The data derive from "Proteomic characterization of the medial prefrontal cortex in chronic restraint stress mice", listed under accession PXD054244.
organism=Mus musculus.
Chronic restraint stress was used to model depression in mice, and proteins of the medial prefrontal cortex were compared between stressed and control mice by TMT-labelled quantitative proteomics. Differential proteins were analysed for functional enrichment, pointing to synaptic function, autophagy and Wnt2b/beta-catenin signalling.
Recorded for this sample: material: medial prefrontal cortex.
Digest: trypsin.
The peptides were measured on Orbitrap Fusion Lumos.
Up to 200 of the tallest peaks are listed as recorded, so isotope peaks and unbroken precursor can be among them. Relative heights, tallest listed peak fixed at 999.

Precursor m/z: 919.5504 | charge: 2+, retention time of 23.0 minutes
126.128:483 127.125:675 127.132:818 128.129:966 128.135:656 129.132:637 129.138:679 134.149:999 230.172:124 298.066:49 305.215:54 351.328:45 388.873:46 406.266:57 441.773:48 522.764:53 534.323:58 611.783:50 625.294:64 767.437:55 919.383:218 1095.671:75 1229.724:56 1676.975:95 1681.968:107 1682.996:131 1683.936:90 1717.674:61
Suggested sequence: (tmtpro)-TQEK(tmtpro)YEK(tmtpro) [high, 90%]
PTMs: a TMTpro tag on the N-terminus, a TMTpro tag on K4 and a TMTpro tag on K7; Formula: C64[13C]21H139N13[15N]6O24; Calculated mass: 1837.0767 Da; From protein: Protein kinase C and casein kinase substrate in neurons protein 1 (Pacsin1, Q61644); Precursor neutral mass: 1837.086 Da; Stretches of unproven order: E3-K4, Y5-K7
Marked peaks:
mz,ion
406.266,b1
534.323,b2
1095.671,b4
305.215,cleaved tag
126.128,tag reporter
127.125,tag reporter
127.132,tag reporter
128.129,tag reporter
128.135,tag reporter
129.132,tag reporter
129.138,tag reporter
134.149,tag reporter